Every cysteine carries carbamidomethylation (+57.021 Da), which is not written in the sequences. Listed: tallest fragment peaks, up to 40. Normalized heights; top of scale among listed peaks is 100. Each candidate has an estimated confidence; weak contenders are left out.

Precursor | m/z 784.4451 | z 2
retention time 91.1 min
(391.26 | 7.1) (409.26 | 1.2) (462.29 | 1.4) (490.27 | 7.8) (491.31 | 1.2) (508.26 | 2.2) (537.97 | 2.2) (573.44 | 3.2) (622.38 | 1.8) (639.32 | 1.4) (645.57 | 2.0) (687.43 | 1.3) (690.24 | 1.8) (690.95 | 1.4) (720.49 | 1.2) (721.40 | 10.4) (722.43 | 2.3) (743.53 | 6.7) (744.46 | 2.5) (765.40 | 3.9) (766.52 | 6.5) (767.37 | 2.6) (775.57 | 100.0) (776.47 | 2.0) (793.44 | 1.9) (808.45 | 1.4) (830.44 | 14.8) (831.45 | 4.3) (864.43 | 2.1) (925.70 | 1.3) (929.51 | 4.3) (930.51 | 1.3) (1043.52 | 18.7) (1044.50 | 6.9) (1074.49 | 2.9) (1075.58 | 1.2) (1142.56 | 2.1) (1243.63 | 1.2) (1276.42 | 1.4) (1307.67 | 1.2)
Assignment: QPVTVNVSPGVVFPK
How sure: confident, 99%
Runners-up: -
Calculated monoisotopic mass: 1566.8770 Da
Mass error: -0.8 ppm
Share of listed intensity explained: 80%
Bonds covered: 7 of 14
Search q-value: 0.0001
Precursor neutral mass: 1566.876 Da
Peak annotations: [(391.26, "y3+"), (490.27, "y4+"), (491.31, "y4+ M+1"), (508.26, "b5-NH3+"), (639.32, "b6+"), (721.40, "b7-NH3+"), (722.43, "b7-NH3+ M+1"), (743.53, "y7+"), (744.46, "y7+ M+1"), (775.57, "precursor-H2O++"), (830.44, "y8+"), (831.45, "y8+ M+1"), (929.51, "y9+"), (930.51, "y9+ M+1"), (1043.52, "y10+"), (1044.50, "y10+ M+1"), (1142.56, "y11+")]

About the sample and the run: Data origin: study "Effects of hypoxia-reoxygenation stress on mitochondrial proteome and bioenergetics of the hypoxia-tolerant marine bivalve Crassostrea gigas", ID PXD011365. Derived from Magallana gigas. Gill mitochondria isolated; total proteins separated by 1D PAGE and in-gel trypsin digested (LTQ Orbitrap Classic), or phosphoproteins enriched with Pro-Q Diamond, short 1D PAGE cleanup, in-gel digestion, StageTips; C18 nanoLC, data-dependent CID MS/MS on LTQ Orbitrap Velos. Sample details: material: gill mitochondria; extract: phosphoprotein-enriched mitochondrial proteins. Proteins were subjected to digestion with trypsin. The data were collected using CID fragmentation. Fragment masses are of low resolution, good to about 0.5 m/z.